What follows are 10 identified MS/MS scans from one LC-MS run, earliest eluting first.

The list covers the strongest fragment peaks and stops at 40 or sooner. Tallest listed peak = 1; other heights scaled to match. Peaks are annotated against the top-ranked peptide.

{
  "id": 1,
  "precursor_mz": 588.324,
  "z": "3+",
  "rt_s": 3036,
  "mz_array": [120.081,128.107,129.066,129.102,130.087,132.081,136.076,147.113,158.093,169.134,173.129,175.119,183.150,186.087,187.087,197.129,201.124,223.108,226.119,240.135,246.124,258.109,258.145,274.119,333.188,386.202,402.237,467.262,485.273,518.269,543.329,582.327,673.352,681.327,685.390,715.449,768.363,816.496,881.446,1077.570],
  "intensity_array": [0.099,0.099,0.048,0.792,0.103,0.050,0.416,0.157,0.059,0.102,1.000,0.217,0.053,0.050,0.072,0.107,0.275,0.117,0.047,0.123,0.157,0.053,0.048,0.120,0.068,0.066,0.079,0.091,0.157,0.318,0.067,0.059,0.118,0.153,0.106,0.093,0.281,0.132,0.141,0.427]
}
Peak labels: y1 +R at 175.119 | y3 +AS at 333.188 | y5 +GQ at 518.269 | y6 +Y at 681.327 | y7 +S at 768.363 | y8 +L at 881.446 | y10 +PV at 1077.570 | b2 +TV at 201.124 | b7 at 685.390 | y1-NH3 at 158.093 | a2 at 173.129 | AG internal at 129.066 | VP-CO internal at 169.134 | GQ internal at 186.087 | VP internal at 197.129 | EK-H2O internal at 240.135 | AGE internal at 258.109 | EK internal at 258.145 | AGEK internal at 386.202 | imm Y at 136.076
First choice: TVAGEKVPVLSYGQASR via the M+1 peak (prob. 99%)
PTMs: none
Cleavages seen: 8 of 16
Residues whose order the peaks leave open: T1-V2, A3-V7, P8-V9, G13-Q14, A15-S16

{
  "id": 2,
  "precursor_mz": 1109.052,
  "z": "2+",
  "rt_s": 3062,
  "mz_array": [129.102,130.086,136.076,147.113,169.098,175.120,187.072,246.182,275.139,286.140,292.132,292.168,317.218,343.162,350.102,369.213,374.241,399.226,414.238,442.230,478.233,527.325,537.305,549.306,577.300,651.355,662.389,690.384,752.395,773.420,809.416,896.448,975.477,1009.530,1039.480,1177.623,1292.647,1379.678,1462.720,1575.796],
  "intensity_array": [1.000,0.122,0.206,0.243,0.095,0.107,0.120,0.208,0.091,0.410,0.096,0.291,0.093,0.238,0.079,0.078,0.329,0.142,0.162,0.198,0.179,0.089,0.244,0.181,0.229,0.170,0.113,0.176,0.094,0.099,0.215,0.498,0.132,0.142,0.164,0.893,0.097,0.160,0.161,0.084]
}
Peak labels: y1 +K at 147.113 | y2 +V at 246.182 | y3 +A at 317.218 | y4 +G at 374.241 | y5 +Y at 537.305 | y7 +TN at 752.395 | y8 +G at 809.416 | y9 +S at 896.448 | y10 +I at 1009.530 | y12 +PA at 1177.623 | y13 +D at 1292.647 | y14 +S at 1379.678 | b2 +YK at 292.168 | b4 +GE at 478.233 | b5 +V at 577.300 | b6 +I at 690.384 | b9 +M(ox)SD at 1039.480 | y1-H2O at 129.102 | y1-NH3 at 130.086 | y15-CH4SO at 1462.720 | y16-CH4SO at 1575.796 | b2-NH3 at 275.139 | b7-CH4SO at 773.420 | b9-CH4SO at 975.477 | a5 at 549.306 | a6 at 662.389 | PA internal at 169.098 | GE internal at 187.072 | GEV internal at 286.140 | YGA internal at 292.132 | M(ox)SD internal at 350.102 | PAIS internal at 369.213 | GEVI internal at 399.226 | KGEV internal at 414.238 | imm Y at 136.076
First choice: YKGEVIM(ox)SDPAISGTNYGAVK via the M+1 peak (prob. 99%)
PTMs: oxidation on M7
Cleavages seen: 16 of 20
Residues whose order the peaks leave open: Y1-K2, G3-E4, P10-A11, T15-N16

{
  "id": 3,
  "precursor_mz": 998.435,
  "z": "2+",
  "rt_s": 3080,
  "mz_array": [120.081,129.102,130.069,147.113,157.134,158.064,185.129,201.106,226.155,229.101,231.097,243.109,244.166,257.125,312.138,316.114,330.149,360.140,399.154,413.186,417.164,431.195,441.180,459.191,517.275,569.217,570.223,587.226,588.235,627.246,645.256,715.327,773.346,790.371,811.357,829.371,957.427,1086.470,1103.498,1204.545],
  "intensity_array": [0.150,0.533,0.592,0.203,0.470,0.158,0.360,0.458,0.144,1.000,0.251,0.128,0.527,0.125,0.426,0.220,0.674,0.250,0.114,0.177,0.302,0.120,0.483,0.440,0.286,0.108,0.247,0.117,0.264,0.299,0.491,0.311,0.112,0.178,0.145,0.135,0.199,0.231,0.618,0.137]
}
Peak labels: y4 at 517.275 | y7 +GSE at 790.371 | y10 +PSE at 1103.498 | y11 +T at 1204.545 | b1 +(+26)-M at 158.064 | b2 +A at 229.101 | b3 +T at 330.149 | b4 +E at 459.191 | b5 +E at 588.235 | b6 +G at 645.256 | y2-H2O at 257.125 | y7-NH3 at 773.346 | y10-NH3 at 1086.470 | b3-H2O at 312.138 | b4-H2O at 441.180 | b5-H2O at 570.223 | b6-H2O at 627.246 | a1 at 130.069 | a2 at 201.106 | a4 at 431.195 | TE internal at 231.097 | NQ internal at 243.109 | EEG internal at 316.114 | TEE internal at 360.140 | TEEG internal at 417.164 | imm F at 120.081
First choice: (+26)-MATEEGFTPSEGSEKNQQ (prob. 90%)
PTMs: an acetaldehyde adduct on the N-terminus
Cleavages seen: 10 of 17
Residues whose order the peaks leave open: P9-E11, G12-E14, K15-Q18

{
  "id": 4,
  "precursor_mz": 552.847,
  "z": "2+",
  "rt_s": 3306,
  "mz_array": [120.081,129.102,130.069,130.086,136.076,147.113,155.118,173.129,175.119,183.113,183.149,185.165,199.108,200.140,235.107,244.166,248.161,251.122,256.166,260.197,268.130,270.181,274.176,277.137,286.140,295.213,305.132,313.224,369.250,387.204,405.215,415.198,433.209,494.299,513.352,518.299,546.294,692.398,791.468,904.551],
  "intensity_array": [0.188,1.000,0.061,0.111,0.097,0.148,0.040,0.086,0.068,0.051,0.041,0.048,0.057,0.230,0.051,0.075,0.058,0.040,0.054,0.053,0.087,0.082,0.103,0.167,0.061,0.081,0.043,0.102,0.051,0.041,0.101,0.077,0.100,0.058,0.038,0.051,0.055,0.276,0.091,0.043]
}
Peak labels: y1 +K at 147.113 | y2 +L at 260.197 | y4 +SF at 494.299 | y6 +PT at 692.398 | y7 +V at 791.468 | y8 +I at 904.551 | b2 +AK at 200.140 | b3 +I at 313.224 | y1-H2O at 129.102 | y1-NH3 at 130.086 | b2-NH3 at 183.113 | b3-H2O at 295.213 | PTS-H2O internal at 268.130 | PTS internal at 286.140 | PTSF internal at 433.209 | PTSFL internal at 546.294 | imm F at 120.081
First choice: AKIVPTSFLK via the M+1 peak (prob. 99%)
PTMs: none
Cleavages seen: 6 of 9
Residues whose order the peaks leave open: A1-K2, P5-T6, S7-F8

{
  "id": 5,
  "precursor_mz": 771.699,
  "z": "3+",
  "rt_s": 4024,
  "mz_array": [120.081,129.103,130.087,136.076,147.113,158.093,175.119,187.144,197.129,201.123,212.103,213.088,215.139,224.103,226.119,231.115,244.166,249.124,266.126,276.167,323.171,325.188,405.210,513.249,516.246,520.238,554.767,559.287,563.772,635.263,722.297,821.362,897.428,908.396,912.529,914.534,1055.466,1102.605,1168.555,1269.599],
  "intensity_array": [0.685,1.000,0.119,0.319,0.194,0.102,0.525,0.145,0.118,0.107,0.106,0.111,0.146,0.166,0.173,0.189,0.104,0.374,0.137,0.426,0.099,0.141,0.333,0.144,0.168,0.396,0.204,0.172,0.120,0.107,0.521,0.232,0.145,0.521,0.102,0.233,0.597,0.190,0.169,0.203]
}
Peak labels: y1 +R at 175.119 | y2 +T at 276.167 | y4 +DE at 520.238 | y5 +D at 635.263 | y6 +S at 722.297 | y7 +V at 821.362 | y8 +S at 908.396 | y9 +F at 1055.466 | y10 +I at 1168.555 | y11 +T at 1269.599 | b3 +EFK at 405.210 | y1-NH3 at 158.093 | b4-H2O at 516.246 | b7-H2O at 897.428 | b8-H2O^2 at 513.249 | b9-H2O^2 at 563.772 | a2 at 249.124 | TI-CO internal at 187.144 | TI-H2O internal at 197.129 | TI internal at 215.139 | HQ internal at 266.126 | imm F at 120.081
First choice: EFKEMIHQTIFSVSDDETR via the M+1 peak (prob. 90%); alternatively EFKEMIHQ(deam)TIFSVSDDETR (prob. 5%)
A deamidated peptide is hard to tell from a heavier isotope of the unmodified one.
PTMs: none
Cleavages seen: 11 of 18
Residues whose order the peaks leave open: E1-K3, E4-Q8, D16-E17

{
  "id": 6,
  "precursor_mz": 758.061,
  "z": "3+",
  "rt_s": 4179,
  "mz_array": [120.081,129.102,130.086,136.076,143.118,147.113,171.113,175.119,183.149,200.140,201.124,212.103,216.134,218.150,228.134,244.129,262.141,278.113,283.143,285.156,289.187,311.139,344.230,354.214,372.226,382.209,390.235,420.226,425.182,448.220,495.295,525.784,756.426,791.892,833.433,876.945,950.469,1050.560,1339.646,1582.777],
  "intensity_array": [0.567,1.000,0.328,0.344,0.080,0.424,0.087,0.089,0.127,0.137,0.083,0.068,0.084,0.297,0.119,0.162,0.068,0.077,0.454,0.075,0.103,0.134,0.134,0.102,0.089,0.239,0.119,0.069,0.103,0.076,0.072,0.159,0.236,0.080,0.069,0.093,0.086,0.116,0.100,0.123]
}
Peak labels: y1 +K at 147.113 | y2 +A at 218.150 | y3 +A at 289.187 | y4 +T at 390.235 | y9 at 1050.560 | y9^2 at 525.784 | y12 +SSD at 1339.646 | y15 +SGV at 1582.777 | y15^2 at 791.892 | y18^2 +FGI at 950.469 | b2 +KS at 216.134 | b4 +GV at 372.226 | b17^2 at 876.945 | y1-H2O at 129.102 | y1-NH3 at 130.086 | y2-H2O at 200.140 | y2-NH3 at 201.124 | b4-H2O at 354.214 | a4 at 344.230 | GI-CO internal at 143.118 | GI internal at 171.113 | SGV internal at 244.129 | imm F at 120.081
First choice: KSGVFGISGVSSDFRDIETAAK via the M+1 peak (prob. 90%)
PTMs: none
Cleavages seen: 10 of 21
Residues whose order the peaks leave open: K1-S2, G3-V4, F5-I7, S8-V10, S11-D13, F14-I17

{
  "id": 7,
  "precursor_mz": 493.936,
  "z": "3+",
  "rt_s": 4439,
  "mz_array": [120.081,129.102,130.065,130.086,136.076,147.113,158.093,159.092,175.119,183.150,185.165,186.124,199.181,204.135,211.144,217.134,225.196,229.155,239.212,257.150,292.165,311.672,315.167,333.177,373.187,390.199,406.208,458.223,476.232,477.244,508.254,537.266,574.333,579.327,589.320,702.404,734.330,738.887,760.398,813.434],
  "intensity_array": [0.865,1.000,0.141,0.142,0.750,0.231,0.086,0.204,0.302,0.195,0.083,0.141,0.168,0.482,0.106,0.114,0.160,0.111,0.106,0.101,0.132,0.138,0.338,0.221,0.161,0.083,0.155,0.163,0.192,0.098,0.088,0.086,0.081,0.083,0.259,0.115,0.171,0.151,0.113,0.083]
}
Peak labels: y1 +K at 147.113 | y2 +G at 204.135 | y3 +E at 333.177 | y4 +E(me) at 476.232 | y5 +L at 589.320 | y6 +L at 702.404 | b2 +YK at 292.165 | b3 +N at 406.208 | y1-H2O at 129.102 | y1-NH3 at 130.086 | y2-H2O at 186.124 | y3-H2O at 315.167 | y4-H2O at 458.223 | y7-NH3 at 813.434 | LE(me)-CO internal at 229.155 | LE(me) internal at 257.150 | PFQ internal at 373.187 | imm F at 120.081 | imm Y at 136.076
First choice: YKNPFQLLE(me)EGK (prob. 90%)
PTMs: methylation on E9
Cleavages seen: 8 of 11
Residues whose order the peaks leave open: Y1-K2, P4-Q6

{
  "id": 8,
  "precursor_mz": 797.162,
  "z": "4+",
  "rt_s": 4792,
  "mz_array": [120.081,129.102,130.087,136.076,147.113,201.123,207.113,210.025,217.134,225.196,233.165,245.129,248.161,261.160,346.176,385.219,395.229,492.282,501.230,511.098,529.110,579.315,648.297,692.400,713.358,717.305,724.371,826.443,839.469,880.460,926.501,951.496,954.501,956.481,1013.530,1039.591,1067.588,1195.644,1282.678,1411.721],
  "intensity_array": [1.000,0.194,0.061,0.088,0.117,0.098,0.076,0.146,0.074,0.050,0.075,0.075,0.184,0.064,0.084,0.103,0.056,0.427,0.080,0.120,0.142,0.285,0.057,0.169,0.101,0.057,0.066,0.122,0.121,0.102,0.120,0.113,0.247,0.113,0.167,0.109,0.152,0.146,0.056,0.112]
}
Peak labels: y1 +K at 147.113 | y2 +T at 248.161 | y3 +F at 395.229 | y4 +P at 492.282 | y5 +S at 579.315 | y6 +L at 692.400 | y7 +F at 839.469 | y8 +S at 926.501 | y9 +S at 1013.530 | b3 +DIR at 385.219 | b7 at 713.358 | b8 +L at 826.443 | b9 +Q at 954.501 | b10 +I at 1067.588 | b11 +Q at 1195.644 | b12 +S at 1282.678 | b13 +E at 1411.721 | b18^2 at 956.481 | y1-H2O at 129.102 | y1-NH3 at 130.087 | a2 at 201.123 | a10 at 1039.591 | PF-CO internal at 217.134 | FL-CO internal at 233.165 | PF internal at 245.129 | FL internal at 261.160 | PFT internal at 346.176 | imm F at 120.081
First choice: DIRPSGSLQIQSEKDAGEFLSSFLSPFTK via the M+1 peak (prob. 99%)
PTMs: none
Cleavages seen: 18 of 28
Residues whose order the peaks leave open: D1-R3, P4-S7, K14-E18, F19-L20

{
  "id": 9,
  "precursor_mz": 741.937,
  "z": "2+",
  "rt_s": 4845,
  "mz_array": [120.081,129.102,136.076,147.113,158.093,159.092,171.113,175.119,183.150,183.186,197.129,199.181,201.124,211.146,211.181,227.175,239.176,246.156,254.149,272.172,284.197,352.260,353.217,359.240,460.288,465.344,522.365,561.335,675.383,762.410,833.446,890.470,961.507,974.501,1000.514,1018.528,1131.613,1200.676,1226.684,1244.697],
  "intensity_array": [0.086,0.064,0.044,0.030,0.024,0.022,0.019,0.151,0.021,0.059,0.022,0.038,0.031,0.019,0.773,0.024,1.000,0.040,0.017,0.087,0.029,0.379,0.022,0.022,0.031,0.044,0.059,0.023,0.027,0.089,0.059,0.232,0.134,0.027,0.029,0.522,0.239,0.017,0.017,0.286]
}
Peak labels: y1 +R at 175.119 | y2 +A at 246.156 | y3 +I at 359.240 | y4 +T at 460.288 | y5 +T at 561.335 | y6 +N at 675.383 | y7 +S at 762.410 | y8 +A at 833.446 | y9 +G at 890.470 | y10 +A at 961.507 | y11 +G at 1018.528 | y12 +L at 1131.613 | y13 +L at 1244.697 | b2 +(+26)-IV at 239.176 | b3 +L at 352.260 | b4 +L at 465.344 | b5 +G at 522.365 | y1-NH3 at 158.093 | y11-H2O at 1000.514 | y13-H2O at 1226.684 | a2 at 211.181 | LG internal at 171.113 | LL-CO internal at 199.181 | LL internal at 227.175 | LLG internal at 284.197
First choice: (+26)-IVLLGAGASNTTIAR (prob. 85%)
PTMs: an acetaldehyde adduct on the N-terminus
Cleavages seen: 13 of 14
Residues whose order the peaks leave open: I1-V2

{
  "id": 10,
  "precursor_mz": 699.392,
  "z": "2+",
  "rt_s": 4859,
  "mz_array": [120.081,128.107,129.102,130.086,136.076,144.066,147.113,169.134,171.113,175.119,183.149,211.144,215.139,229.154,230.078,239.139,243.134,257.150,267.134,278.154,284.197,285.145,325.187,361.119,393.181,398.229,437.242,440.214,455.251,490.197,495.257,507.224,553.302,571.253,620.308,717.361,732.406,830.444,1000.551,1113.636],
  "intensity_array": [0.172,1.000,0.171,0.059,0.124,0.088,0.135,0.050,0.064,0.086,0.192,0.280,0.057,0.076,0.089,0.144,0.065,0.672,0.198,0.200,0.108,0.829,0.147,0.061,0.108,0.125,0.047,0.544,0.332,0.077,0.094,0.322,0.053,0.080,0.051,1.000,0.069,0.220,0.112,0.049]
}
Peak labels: y1 +K at 147.113 | y2 +M at 278.154 | y3 +D at 393.181 | y4 +N at 507.224 | y5 +I at 620.308 | y6 +P at 717.361 | y7 +I at 830.444 | y9 +GI at 1000.551 | y10 +L at 1113.636 | b2 +(ac)-LE at 285.145 | b3 +L at 398.229 | b4 +G at 455.251 | y1-H2O at 129.102 | y1-NH3 at 130.086 | y4-NH3 at 490.197 | b2-H2O at 267.134 | b4-H2O at 437.242 | a1 at 128.107 | a2 at 257.150 | LG internal at 171.113 | IP-CO internal at 183.149 | IP internal at 211.144 | EL-CO internal at 215.139 | ND internal at 230.078 | EL internal at 243.134 | LGI internal at 284.197 | PIN internal at 325.187 | NDM internal at 361.119 | PIND internal at 440.214 | PINDM internal at 571.253
First choice: (ac)-LELGIIPINDMK (prob. 85%)
PTMs: acetylation on the N-terminus
Cleavages seen: 10 of 11
Residues whose order the peaks leave open: L1-E2

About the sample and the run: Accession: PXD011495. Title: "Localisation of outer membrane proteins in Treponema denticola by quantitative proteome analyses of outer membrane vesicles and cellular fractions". The sample comes from Treponema denticola ATCC 35405. Label-free proteomics of Treponema denticola outer membrane vesicles and cellular fractions to localise outer membrane proteins and lipoproteins. Whole cell samples are compared with other fractions across replicates. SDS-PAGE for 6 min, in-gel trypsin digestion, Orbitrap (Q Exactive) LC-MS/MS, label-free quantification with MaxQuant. Sample details: strain: ATCC 35405. Proteins were subjected to digestion with trypsin. Run on Q Exactive, fragmented with HCD.